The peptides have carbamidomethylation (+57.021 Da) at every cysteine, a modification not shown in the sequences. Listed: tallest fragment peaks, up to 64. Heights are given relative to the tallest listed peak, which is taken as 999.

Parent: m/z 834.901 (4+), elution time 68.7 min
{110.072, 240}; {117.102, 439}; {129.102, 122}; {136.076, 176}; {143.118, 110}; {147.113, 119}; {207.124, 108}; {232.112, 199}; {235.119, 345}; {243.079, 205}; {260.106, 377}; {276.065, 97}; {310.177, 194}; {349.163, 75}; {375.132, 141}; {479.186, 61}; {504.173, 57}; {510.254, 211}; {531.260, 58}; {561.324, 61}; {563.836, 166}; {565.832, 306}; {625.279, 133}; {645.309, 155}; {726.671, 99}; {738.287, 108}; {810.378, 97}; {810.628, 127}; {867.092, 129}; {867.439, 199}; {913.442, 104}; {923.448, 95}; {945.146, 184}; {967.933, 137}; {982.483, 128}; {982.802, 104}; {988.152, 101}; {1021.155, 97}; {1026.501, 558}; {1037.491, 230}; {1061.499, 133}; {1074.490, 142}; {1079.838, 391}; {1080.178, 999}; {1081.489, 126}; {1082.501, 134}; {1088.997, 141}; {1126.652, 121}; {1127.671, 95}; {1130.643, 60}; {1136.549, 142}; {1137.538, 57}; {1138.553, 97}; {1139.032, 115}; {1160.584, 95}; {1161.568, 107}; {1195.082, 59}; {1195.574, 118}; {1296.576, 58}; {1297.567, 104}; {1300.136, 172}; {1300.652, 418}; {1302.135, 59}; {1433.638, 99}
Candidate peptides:
1) VCDEPHPLLVKEMIQHCVN(deam)ANIDEAYKI, 35%
2) VCDEPHPLLVKEMIQ(deam)HCVNANIDEAYKI, 25%
3) VCDEPHPLLVKEMIQHCVNAN(deam)IDEAYKI, 25%
The peaks do not settle the modification site.
Protein: Replication factor C subunit 2 (RFC2, P35250)
Residues: 254-281
Protein's organism: Homo sapiens
Fragment ions (best match): y27+++ iso1 (1080.178); y26+++ (1026.501); y27+++ (1079.838); b2+ (260.106); immonium H (110.072); y9-NH3++ (510.254); a2+ (232.112); y24+++ (945.146); immonium Y (136.076); b22++ (1300.136); b3+ (375.132); b9+ (1061.499); b22+++ (867.092); y20++ iso1 (1195.574); b6+ (738.287); y25+++ (988.152); y19++ (1138.553); b10+ (1160.584); int(DEPH) (479.186); y20++ (1195.082); b9++ (531.260); b4+ (504.173)

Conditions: organism=Homo sapiens. Experimental condition: extract: diGly (K-epsilon-GG) ubiquitin remnant enrichment; method: triplex SILAC (light/medium/heavy), basic reversed-phase fractionation, Q Exactive; silac mix: light DMSO, medium lenalidomide 1 uM, heavy lenalidomide 10 uM; fraction: 1. Spectra were acquired by HCD fragmentation.